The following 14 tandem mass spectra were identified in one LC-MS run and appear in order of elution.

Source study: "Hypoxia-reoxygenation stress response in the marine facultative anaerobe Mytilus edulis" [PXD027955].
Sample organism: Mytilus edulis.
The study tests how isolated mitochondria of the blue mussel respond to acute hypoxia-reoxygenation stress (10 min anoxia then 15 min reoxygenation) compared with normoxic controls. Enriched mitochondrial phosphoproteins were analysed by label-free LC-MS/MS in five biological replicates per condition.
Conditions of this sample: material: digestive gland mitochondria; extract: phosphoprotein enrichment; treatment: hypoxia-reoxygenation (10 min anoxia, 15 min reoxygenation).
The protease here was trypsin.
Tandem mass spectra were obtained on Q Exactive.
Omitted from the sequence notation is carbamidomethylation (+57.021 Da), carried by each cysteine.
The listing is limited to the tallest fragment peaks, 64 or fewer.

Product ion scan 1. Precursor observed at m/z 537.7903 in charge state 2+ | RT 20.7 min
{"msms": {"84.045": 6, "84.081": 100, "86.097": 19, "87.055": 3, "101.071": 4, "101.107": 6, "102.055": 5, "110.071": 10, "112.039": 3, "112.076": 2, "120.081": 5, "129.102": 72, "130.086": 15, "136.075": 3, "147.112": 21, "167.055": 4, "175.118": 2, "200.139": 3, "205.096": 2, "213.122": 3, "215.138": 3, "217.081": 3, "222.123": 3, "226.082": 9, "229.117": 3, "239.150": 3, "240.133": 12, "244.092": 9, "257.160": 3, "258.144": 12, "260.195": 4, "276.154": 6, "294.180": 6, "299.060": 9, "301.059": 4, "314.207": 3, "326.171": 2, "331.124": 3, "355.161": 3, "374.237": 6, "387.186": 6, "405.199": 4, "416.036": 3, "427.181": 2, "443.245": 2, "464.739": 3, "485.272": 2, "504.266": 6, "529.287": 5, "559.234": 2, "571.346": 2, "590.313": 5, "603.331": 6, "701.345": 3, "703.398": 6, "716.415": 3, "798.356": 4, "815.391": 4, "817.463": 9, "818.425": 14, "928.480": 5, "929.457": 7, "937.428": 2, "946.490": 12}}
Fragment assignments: 84.081 -> imm(K-NH3), 129.102 -> y1-H2O, 147.112 -> y1, 86.097 -> imm(L/I), 130.086 -> y1-NH3, 818.425 -> y7, 946.490 -> y8, 240.133 -> b2-NH3, 929.457 -> y8-NH3, 703.398 -> y6, 101.107 -> a1, 84.045 -> imm(E-H2O), 374.237 -> y3, 928.480 -> b8, 590.313 -> y5, 102.055 -> imm(E), 815.391 -> b7, 798.356 -> b7-NH3, 101.071 -> imm(Q), 260.195 -> y2, 87.055 -> imm(N), 257.160 -> b2, 331.124 -> SEN internal, 464.739 -> b8²⁺, 239.150 -> b2-H2O, 701.345 -> b6, 355.161 -> b3-NH3, 485.272 -> b4
Top candidate: KQDLSENIK (firm, 99%)
Chemical formula: C45H79N13O17 | Error: -5.2 ppm | Share of listed intensity explained: 68% | Backbone bonds with an ion: 7 of 8 | Taxon: Mytilus edulis | Observed mass: 1073.566 Da
Probably co-isolated: KETIVVEEK (2+), giving 258.144 -> b2, 276.154 -> y2, 405.199 -> y3, 504.266 -> y4, 571.346 -> b5, 603.331 -> y5, 716.415 -> y6, 817.463 -> y7

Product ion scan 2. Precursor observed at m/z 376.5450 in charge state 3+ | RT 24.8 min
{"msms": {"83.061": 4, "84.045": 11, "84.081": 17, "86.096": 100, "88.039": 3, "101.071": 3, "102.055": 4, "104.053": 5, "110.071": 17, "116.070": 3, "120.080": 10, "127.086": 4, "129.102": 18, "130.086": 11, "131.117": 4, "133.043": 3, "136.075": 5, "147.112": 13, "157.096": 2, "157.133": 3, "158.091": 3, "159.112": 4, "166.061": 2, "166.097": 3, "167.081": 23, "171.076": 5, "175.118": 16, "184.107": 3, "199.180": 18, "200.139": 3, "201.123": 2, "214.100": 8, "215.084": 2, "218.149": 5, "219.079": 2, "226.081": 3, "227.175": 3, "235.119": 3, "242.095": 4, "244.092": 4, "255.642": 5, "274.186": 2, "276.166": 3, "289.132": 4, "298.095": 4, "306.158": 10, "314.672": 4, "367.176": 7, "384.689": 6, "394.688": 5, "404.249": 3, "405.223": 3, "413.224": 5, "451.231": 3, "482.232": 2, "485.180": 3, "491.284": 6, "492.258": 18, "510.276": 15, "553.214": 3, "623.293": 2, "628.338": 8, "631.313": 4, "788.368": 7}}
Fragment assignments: 86.096 -> imm(L/I), 129.102 -> y1-H2O, 199.180 -> a2, 110.071 -> imm(H), 84.081 -> imm(K-NH3), 147.112 -> y1, 130.086 -> y1-NH3, 306.158 -> y6-NH3²⁺, 628.338 -> y6, 788.368 -> y7, 491.284 -> y5, 218.149 -> y2, 394.688 -> y7²⁺, 298.095 -> CH internal, 159.112 -> y3²⁺, 314.672 -> y6²⁺, 200.139 -> y2-H2O, 133.043 -> imm(C(cam)), 227.175 -> b2, 451.231 -> y8²⁺, 404.249 -> y4, 201.123 -> y2-NH3
Top candidate: IIICHSSVAK (firm, 99%)
Chemical formula: C49H86N14O14S | Error: -3.3 ppm | Share of listed intensity explained: 54% | Backbone bonds with an ion: 8 of 9 | Observed mass: 1126.613 Da

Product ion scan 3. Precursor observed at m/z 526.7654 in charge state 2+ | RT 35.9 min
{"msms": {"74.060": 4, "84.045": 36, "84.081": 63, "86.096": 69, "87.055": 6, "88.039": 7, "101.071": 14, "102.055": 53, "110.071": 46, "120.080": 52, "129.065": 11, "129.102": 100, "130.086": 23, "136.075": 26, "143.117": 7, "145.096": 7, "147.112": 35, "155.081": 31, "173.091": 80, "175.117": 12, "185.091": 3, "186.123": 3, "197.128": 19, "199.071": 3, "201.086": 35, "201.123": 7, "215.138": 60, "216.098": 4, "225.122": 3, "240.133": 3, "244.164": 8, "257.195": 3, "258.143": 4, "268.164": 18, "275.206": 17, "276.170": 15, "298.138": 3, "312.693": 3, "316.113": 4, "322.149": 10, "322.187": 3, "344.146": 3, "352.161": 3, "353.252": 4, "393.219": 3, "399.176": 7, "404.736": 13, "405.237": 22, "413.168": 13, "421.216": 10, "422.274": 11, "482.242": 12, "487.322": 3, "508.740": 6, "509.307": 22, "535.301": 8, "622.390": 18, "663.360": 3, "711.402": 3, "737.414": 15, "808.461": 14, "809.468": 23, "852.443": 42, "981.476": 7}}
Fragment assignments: 129.102 -> y1-H2O, 173.091 -> a2, 86.096 -> imm(L/I), 84.081 -> imm(K-NH3), 102.055 -> imm(E), 120.080 -> imm(F), 852.443 -> y7, 84.045 -> imm(E-H2O), 201.086 -> b2, 147.112 -> y1, 130.086 -> y1-NH3, 509.307 -> y4, 622.390 -> y5, 275.206 -> y2, 737.414 -> y6, 482.242 -> y8-H2O²⁺, 422.274 -> y3, 88.039 -> imm(D), 981.476 -> y8, 316.113 -> b3, 257.195 -> y2-H2O, 344.146 -> DDL internal
Top candidate: AEDDLSFKK (firm, 99%)
Chemical formula: C46H73N11O17 | Error: -2.2 ppm | Share of listed intensity explained: 60% | Backbone bonds with an ion: 8 of 8 | Taxon: Mytilus edulis | Observed mass: 1051.516 Da

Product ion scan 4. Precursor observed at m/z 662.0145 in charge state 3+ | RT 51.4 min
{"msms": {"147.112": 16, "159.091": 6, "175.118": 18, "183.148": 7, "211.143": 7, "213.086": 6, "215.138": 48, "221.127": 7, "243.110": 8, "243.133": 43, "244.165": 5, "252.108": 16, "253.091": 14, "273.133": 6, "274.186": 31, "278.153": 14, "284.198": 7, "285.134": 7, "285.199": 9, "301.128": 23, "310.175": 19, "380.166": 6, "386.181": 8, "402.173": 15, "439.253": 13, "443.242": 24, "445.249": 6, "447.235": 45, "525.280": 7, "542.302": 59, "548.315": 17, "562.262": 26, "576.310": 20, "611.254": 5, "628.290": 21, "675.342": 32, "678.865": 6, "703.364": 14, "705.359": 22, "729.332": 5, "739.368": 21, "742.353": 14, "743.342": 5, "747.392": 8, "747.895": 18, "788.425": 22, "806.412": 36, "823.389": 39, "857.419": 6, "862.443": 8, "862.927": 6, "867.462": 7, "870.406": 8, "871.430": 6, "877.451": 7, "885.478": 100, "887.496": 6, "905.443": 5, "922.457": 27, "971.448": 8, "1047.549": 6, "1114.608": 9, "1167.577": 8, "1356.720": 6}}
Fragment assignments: 885.478 -> y7, 215.138 -> a2, 447.235 -> y3, 243.133 -> b2, 675.342 -> y5, 562.262 -> y4, 443.242 -> y7²⁺, 301.128 -> HY internal, 788.425 -> y6, 739.368 -> PLIDHY internal, 576.310 -> PLIDH internal, 310.175 -> y2, 252.108 -> HN internal, 147.112 -> y1, 742.353 -> b6, 253.091 -> DH internal, 439.253 -> PLID internal, 870.406 -> b7, 243.110 -> NQ internal, 386.181 -> TFH internal, 971.448 -> b8, 862.443 -> y14-H2O²⁺, 747.392 -> y12²⁺, 211.143 -> PL internal, 183.148 -> PL-CO internal, 285.134 -> FH internal, 867.462 -> y7-H2O, 678.865 -> y11²⁺, 380.166 -> HNQ internal, 273.133 -> HY-CO internal, 1356.720 -> y11
Top candidate: LETFHNQTKPLIDHYK (firm, 99%)
Chemical formula: C91H138N24O26 | Error: +0.1 ppm | Share of listed intensity explained: 56% | Backbone bonds with an ion: 13 of 15 | Taxon: Mytilus edulis | Observed mass: 1983.022 Da

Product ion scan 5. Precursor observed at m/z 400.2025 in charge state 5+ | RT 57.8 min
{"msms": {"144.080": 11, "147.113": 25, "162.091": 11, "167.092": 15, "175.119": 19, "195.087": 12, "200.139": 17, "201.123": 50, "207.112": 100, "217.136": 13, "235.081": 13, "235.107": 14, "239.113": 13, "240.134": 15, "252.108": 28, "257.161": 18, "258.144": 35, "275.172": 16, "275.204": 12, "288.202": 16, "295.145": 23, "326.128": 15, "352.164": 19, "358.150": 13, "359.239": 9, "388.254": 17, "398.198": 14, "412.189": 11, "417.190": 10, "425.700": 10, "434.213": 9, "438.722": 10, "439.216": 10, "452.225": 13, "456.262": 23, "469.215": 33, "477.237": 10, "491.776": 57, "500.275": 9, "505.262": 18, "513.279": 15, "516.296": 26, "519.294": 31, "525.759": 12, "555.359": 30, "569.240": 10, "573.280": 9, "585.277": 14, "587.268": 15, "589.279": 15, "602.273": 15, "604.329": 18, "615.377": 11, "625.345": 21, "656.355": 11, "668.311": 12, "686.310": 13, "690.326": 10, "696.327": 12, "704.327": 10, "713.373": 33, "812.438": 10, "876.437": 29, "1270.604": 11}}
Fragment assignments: 258.144 -> y2-NH3, 713.373 -> y6, 519.294 -> y4, 876.437 -> y7, 147.113 -> y1, 257.161 -> y2-H2O, 388.254 -> y3, 275.172 -> y2, 656.355 -> y5, 438.722 -> y7²⁺
Top candidate: ASFNHTVHNLYGHMLQK (good, 90%)
Chemical formula: C89H133N27O24S | Error: +1.2 ppm | Share of listed intensity explained: 19% | Backbone bonds with an ion: 7 of 16 | Taxon: Mytilus edulis | Observed mass: 1995.976 Da

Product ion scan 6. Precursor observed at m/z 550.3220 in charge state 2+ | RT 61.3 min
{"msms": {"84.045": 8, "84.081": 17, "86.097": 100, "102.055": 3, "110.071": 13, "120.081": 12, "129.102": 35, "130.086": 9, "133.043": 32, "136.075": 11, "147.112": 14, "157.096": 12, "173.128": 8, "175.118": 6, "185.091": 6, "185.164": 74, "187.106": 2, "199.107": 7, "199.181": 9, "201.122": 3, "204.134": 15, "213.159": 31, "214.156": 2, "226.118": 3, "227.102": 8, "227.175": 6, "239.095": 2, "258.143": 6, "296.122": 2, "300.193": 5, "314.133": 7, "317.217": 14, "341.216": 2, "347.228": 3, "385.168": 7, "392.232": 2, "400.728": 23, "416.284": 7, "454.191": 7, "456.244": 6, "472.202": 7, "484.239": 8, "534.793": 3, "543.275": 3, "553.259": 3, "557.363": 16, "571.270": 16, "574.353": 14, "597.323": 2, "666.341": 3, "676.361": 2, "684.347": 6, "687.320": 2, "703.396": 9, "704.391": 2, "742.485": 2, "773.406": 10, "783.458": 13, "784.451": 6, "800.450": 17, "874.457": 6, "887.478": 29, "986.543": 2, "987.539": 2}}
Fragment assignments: 86.097 -> imm(L/I), 185.164 -> a2, 129.102 -> y1-H2O, 213.159 -> b2, 887.478 -> y9, 400.728 -> y8²⁺, 800.450 -> y8, 84.081 -> imm(K-NH3), 204.134 -> y2, 317.217 -> y3, 574.353 -> y6, 147.112 -> y1, 157.096 -> SP-CO internal, 130.086 -> y1-NH3, 703.396 -> y7, 227.102 -> PE internal, 84.045 -> imm(E-H2O), 484.239 -> PESAV internal, 385.168 -> PESA internal, 314.133 -> SPE internal, 199.107 -> PE-CO internal, 416.284 -> y4, 684.347 -> b7, 185.091 -> SP internal, 258.143 -> SAV internal, 300.193 -> b3, 102.055 -> imm(E), 666.341 -> b7-H2O, 341.216 -> AVIG internal, 597.323 -> PESAVI internal, 187.106 -> y2-NH3, 296.122 -> SPE-H2O internal, 987.539 -> y10 13C, 986.543 -> y10
Top candidate: IVSPESAVIGK (firm, 99%)
Chemical formula: C49H86N12O16 | Error: +0.9 ppm | Share of listed intensity explained: 70% | Backbone bonds with an ion: 9 of 10 | Taxon: Mytilus edulis | Observed mass: 1098.629 Da

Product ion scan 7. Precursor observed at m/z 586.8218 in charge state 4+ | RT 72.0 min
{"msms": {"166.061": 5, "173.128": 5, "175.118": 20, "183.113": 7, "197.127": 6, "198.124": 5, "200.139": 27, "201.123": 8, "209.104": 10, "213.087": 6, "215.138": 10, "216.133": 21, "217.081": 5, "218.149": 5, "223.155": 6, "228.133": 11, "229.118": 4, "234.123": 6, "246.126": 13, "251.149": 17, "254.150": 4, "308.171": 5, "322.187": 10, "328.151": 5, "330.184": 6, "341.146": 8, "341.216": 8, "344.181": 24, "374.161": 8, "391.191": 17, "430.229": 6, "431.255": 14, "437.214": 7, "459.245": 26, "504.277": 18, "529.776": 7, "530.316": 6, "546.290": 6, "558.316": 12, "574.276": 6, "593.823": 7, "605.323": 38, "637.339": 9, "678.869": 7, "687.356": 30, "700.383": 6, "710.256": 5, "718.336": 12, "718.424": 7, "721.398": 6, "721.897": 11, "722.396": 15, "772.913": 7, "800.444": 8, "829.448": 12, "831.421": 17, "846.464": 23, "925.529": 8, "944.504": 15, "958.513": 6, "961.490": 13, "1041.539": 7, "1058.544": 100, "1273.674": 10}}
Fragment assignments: 1058.544 -> y9, 605.323 -> y5, 687.356 -> b6, 459.245 -> b4, 344.181 -> b6²⁺, 846.464 -> y7, 216.133 -> SK internal, 175.118 -> y1, 504.277 -> y4, 251.149 -> b2, 391.191 -> y3, 722.396 -> y13²⁺, 961.490 -> y8, 829.448 -> y15²⁺, 558.316 -> b5, 1273.674 -> y11, 215.138 -> LT internal, 322.187 -> b3, 209.104 -> HA internal, 637.339 -> y11²⁺, 341.146 -> PDQ internal, 374.161 -> y3-NH3, 800.444 -> b7, 201.123 -> IS internal, 772.913 -> y14²⁺, 593.823 -> y10²⁺, 529.776 -> y9²⁺, 437.214 -> AHVE internal, 183.113 -> IS-H2O internal, 197.127 -> LT-H2O internal, 213.087 -> PD internal, 958.513 -> b9, 530.316 -> a5, 223.155 -> a2, 198.124 -> SK-H2O internal, 217.081 -> SE internal, 308.171 -> AHV internal, 173.128 -> IS-CO internal, 229.118 -> VE internal
Top candidate: LHAHVELTGISKPDQLTISER (firm, 99%)
Chemical formula: C102H170N30O33 | Error: +1.5 ppm | Share of listed intensity explained: 71% | Backbone bonds with an ion: 17 of 20 | Taxon: Mytilus edulis | Observed mass: 2343.258 Da

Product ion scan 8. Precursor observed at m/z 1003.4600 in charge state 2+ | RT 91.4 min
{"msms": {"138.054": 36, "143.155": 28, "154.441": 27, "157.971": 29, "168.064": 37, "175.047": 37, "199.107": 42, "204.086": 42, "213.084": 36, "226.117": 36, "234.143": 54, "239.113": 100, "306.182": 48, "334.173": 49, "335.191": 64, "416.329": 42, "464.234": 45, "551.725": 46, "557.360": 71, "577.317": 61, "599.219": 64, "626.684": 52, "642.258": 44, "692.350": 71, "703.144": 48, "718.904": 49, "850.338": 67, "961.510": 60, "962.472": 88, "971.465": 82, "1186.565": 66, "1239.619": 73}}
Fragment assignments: 239.113 -> b2, 971.465 -> p-CH4SO²⁺, 692.350 -> y6, 599.219 -> b5, 335.191 -> y3, 577.317 -> y5, 961.510 -> y9, 234.143 -> y2, 551.725 -> b10²⁺, 464.234 -> y4
Top candidate: HTNMDAM[Oxidation]DLGVLDIETSK (firm, 98%)
Chemical formula: C82H136N22O32S2 | Error: -3.9 ppm | Share of listed intensity explained: 38% | Backbone bonds with an ion: 9 of 17 | Taxon: Mytilus edulis | Observed mass: 2004.905 Da

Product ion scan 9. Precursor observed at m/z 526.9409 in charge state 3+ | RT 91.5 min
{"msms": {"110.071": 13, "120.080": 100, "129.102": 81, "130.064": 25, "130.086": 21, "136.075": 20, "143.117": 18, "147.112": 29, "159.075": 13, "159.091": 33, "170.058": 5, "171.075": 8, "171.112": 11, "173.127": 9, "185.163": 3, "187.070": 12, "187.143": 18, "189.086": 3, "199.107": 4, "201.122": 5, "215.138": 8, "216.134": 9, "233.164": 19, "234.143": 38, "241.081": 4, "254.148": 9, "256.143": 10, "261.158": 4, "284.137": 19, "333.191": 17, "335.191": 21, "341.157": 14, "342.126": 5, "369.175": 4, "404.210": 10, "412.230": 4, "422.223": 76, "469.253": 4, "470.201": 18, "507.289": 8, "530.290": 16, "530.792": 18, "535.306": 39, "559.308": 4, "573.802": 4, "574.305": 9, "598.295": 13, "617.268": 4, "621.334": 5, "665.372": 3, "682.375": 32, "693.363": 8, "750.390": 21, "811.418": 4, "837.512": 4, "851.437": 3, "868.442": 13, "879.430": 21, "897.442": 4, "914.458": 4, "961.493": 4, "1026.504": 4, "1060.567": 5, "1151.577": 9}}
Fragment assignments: 120.080 -> imm(F), 129.102 -> y1-H2O, 422.223 -> y4, 535.306 -> y5, 234.143 -> y2, 159.091 -> imm(W), 682.375 -> y6, 147.112 -> y1, 750.390 -> b7-H2O, 879.430 -> b8-H2O, 130.086 -> y1-NH3, 335.191 -> y3, 284.137 -> PW internal, 233.164 -> FI-CO internal, 470.201 -> PWGE internal, 143.117 -> GI-CO internal, 341.157 -> PWG internal, 159.075 -> a2, 868.442 -> y8, 187.070 -> b2, 171.112 -> GI internal, 256.143 -> PW-CO internal, 404.210 -> y4-H2O, 254.148 -> b5-H2O²⁺, 216.134 -> y2-H2O, 173.127 -> IS-CO internal, 1151.577 -> y10, 693.363 -> b6-H2O, 507.289 -> b5-H2O, 171.075 -> ST-H2O internal, 201.122 -> IS internal, 1026.504 -> b9-H2O, 261.158 -> FI internal, 897.442 -> b8, 617.268 -> PWGEF internal, 811.418 -> y7, 469.253 -> KPWG internal, 412.230 -> KPW internal, 189.086 -> ST internal
Top candidate: EGIKPWGEFISTSK (firm, 99%)
Chemical formula: C73H111N17O22 | Error: -5.1 ppm | Share of listed intensity explained: 78% | Backbone bonds with an ion: 10 of 13 | Taxon: Mytilus edulis | Observed mass: 1577.801 Da

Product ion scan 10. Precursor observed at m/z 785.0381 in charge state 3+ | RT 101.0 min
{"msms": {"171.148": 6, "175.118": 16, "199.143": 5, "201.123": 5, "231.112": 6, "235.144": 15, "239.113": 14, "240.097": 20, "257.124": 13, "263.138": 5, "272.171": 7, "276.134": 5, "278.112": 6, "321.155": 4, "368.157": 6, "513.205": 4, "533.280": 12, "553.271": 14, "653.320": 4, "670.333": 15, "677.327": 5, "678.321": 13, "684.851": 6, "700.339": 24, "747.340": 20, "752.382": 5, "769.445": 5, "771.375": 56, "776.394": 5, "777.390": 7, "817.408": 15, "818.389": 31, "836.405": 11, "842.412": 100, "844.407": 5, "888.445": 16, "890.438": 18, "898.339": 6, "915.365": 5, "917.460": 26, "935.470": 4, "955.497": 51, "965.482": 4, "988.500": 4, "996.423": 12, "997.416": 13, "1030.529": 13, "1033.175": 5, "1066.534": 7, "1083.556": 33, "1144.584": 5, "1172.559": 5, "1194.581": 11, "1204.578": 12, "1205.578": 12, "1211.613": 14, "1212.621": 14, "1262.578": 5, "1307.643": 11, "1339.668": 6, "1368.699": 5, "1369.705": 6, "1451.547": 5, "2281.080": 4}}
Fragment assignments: 842.412 -> y7, 771.375 -> y6, 955.497 -> y8, 1083.556 -> y9, 700.339 -> y5, 175.118 -> y1, 670.333 -> y11²⁺, 553.271 -> y4, 1212.621 -> y10 13C, 1211.613 -> y10, 257.124 -> QQ internal, 996.423 -> b9-H2O, 533.280 -> y9-H2O²⁺, 1194.581 -> y10-NH3, 1066.534 -> y9-NH3, 898.339 -> b8-NH3, 1339.668 -> y11, 915.365 -> b8, 276.134 -> b2, 321.155 -> y2-NH3
Top candidate: QFANSM[Oxidation]YGVQQQLAAFNTYR (firm, 99%)
Chemical formula: C104H153N29O32S | Error: -1.4 ppm | Share of listed intensity explained: 51% | Backbone bonds with an ion: 11 of 19 | Taxon: Mytilus edulis | Observed mass: 2352.092 Da

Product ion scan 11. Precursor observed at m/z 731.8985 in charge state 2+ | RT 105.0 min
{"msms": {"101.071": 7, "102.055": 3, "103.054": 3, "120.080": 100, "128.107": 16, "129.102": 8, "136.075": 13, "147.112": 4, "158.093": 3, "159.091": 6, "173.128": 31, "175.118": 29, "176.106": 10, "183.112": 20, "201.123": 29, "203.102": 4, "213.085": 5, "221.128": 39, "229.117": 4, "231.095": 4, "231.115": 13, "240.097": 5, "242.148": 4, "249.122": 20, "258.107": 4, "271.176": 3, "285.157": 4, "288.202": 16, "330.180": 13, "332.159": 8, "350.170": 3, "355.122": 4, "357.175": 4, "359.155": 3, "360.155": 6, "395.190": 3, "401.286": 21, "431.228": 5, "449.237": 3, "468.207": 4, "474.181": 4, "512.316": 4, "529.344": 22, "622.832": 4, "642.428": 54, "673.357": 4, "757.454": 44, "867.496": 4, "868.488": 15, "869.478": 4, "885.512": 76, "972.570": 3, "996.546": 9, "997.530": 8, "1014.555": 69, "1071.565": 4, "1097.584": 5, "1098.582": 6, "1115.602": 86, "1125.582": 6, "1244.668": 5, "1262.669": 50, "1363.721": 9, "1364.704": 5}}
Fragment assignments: 120.080 -> imm(F), 1115.602 -> y9, 885.512 -> y7, 1014.555 -> y8, 642.428 -> y5, 1262.669 -> y10, 757.454 -> y6, 221.128 -> TF-CO internal, 173.128 -> a2, 175.118 -> y1, 201.123 -> b2, 529.344 -> y4, 401.286 -> y3, 249.122 -> TF internal, 183.112 -> b2-H2O, 288.202 -> y2, 868.488 -> y7-NH3, 330.180 -> b3-H2O, 1363.721 -> y11, 996.546 -> y8-H2O, 332.159 -> TFT-H2O internal, 997.530 -> y8-NH3, 101.071 -> imm(Q), 1098.582 -> y9-NH3, 1097.584 -> y9-H2O, 213.085 -> TE-H2O internal, 1244.668 -> y10-H2O, 431.228 -> b4-H2O, 240.097 -> EQ-H2O internal, 474.181 -> TEQD internal, 867.496 -> y7-H2O, 203.102 -> TE-CO internal, 242.148 -> LQ internal, 258.107 -> EQ internal, 229.117 -> DL internal, 622.832 -> y10-H2O²⁺, 512.316 -> y4-NH3, 231.095 -> TE internal, 673.357 -> y11-H2O²⁺, 357.175 -> QDL internal, 449.237 -> b4, 271.176 -> y2-NH3, 158.093 -> y1-NH3, 102.055 -> imm(E), 359.155 -> TEQ internal, 350.170 -> TFT internal
Top candidate: VTFTEQDLQLLR (firm, 99%)
Chemical formula: C65H107N17O21 | Error: -0.2 ppm | Share of listed intensity explained: 88% | Backbone bonds with an ion: 11 of 11 | Observed mass: 1461.782 Da

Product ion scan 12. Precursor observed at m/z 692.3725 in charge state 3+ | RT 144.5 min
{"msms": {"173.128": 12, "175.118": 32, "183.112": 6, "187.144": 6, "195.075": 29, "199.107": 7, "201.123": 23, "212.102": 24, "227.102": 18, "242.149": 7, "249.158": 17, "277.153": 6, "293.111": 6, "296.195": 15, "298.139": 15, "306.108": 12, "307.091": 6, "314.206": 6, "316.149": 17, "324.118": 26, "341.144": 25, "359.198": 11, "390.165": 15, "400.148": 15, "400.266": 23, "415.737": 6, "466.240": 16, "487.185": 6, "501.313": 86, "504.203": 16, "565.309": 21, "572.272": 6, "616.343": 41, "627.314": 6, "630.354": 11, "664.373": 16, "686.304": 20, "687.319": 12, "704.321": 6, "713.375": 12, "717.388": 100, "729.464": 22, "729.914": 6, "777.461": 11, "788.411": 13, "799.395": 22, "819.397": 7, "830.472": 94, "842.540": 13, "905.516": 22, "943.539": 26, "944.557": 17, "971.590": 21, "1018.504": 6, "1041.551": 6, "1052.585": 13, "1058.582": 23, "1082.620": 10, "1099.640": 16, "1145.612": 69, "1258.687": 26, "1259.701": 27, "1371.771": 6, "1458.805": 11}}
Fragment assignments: 717.388 -> y6, 830.472 -> y7, 501.313 -> y4, 1145.612 -> y10, 616.343 -> y5, 175.118 -> y1, 195.075 -> b2-NH3, 1259.701 -> y11 13C, 1258.687 -> y11, 324.118 -> b3-NH3, 943.539 -> y8, 341.144 -> b3, 212.102 -> b2, 201.123 -> LS internal, 400.266 -> y3, 1058.582 -> y9, 799.395 -> b7-H2O, 686.304 -> b6-H2O, 227.102 -> PE internal, 249.158 -> YL-CO internal, 316.149 -> LSD internal, 504.203 -> b4, 390.165 -> PEY internal, 298.139 -> LSD-H2O internal, 296.195 -> LSL-H2O internal, 173.128 -> LS-CO internal, 359.198 -> y6²⁺, 1458.805 -> y13, 199.107 -> TP internal, 415.737 -> y7²⁺, 704.321 -> b6, 729.914 -> y13²⁺, 487.185 -> b4-NH3, 293.111 -> EY internal, 277.153 -> YL internal, 1371.771 -> y12, 1041.551 -> y9-NH3, 314.206 -> LSL internal, 183.112 -> LS-H2O internal
Top candidate: NPEYLSLLSDILTDTPKR (firm, 99%)
Chemical formula: C92H151N23O31 | Error: +0.5 ppm | Share of listed intensity explained: 75% | Backbone bonds with an ion: 15 of 17 | Taxon: Mytilus edulis | Observed mass: 2074.096 Da

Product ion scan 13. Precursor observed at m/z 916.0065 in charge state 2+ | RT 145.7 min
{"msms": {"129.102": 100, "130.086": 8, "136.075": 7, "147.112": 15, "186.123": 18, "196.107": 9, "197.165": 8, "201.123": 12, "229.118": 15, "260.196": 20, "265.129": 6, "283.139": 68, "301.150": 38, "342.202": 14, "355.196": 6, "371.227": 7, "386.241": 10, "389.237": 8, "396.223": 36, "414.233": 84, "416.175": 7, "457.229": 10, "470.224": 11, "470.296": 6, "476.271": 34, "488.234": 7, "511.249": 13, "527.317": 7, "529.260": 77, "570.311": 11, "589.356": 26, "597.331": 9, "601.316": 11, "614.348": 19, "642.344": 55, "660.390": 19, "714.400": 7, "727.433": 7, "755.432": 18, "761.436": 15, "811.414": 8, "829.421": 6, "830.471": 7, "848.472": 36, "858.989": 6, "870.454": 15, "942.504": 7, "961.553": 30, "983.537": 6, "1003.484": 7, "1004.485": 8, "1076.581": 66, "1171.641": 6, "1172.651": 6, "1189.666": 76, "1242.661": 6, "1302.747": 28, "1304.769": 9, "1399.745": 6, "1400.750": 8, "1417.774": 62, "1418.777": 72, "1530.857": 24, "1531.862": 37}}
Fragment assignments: 129.102 -> y1-H2O, 414.233 -> b4, 529.260 -> b5, 1189.666 -> y11, 1418.777 -> y13 13C, 283.139 -> b3-H2O, 1076.581 -> y10, 1417.774 -> y13, 642.344 -> b6, 301.150 -> b3, 1531.862 -> y14 13C, 396.223 -> b4-H2O, 848.472 -> y8, 476.271 -> y4, 961.553 -> y9, 1302.747 -> y12, 589.356 -> y5, 1530.857 -> y14, 260.196 -> y2, 614.348 -> a6, 660.390 -> y6, 186.123 -> GK internal, 755.432 -> b7, 870.454 -> b8, 229.118 -> ID internal, 761.436 -> y7, 147.112 -> y1, 342.202 -> IDI internal, 511.249 -> b5-H2O, 201.123 -> LS internal, 386.241 -> a4, 457.229 -> DIID internal, 130.086 -> y1-NH3, 1400.750 -> y13-NH3, 389.237 -> y3, 371.227 -> y3-H2O, 727.433 -> a7, 983.537 -> b9, 1242.661 -> b12, 470.296 -> KIDI internal
Top candidate: DGKIDIIDLSTALSELK (firm, 99%)
Chemical formula: C80H139N19O29 | Error: -0.1 ppm | Share of listed intensity explained: 87% | Backbone bonds with an ion: 14 of 16 | Taxon: Mytilus edulis | Observed mass: 1829.998 Da

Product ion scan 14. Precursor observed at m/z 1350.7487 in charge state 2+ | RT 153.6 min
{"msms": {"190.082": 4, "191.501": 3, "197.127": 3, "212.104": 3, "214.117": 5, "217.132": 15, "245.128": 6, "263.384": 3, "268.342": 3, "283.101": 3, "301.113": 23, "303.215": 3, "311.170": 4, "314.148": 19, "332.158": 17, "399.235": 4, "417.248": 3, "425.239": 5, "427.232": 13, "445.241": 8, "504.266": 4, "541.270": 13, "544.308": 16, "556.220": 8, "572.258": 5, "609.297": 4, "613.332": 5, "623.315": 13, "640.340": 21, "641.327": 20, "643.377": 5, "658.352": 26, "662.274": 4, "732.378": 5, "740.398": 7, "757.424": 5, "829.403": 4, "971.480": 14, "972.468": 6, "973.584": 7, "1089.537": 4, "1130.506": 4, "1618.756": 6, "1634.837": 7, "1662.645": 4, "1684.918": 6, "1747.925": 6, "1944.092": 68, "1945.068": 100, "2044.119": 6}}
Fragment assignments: 1944.092 -> y18, 658.352 -> b6, 640.340 -> b6-H2O, 641.327 -> b6-NH3, 314.148 -> PFS-H2O internal, 332.158 -> PFS internal, 544.308 -> PFSLV internal, 445.241 -> PFSL internal, 740.398 -> b7-NH3, 973.584 -> y9, 1634.837 -> y15, 1747.925 -> y16, 214.117 -> b2, 757.424 -> b7, 311.170 -> b3
Top candidate: VNPFSLVPVLNDDGFILTESVAILK (good, 90%)
Chemical formula: C126H202N28O37 | Error: +1.6 ppm | Share of listed intensity explained: 43% | Backbone bonds with an ion: 7 of 24 | Taxon: Mytilus edulis | Observed mass: 2699.483 Da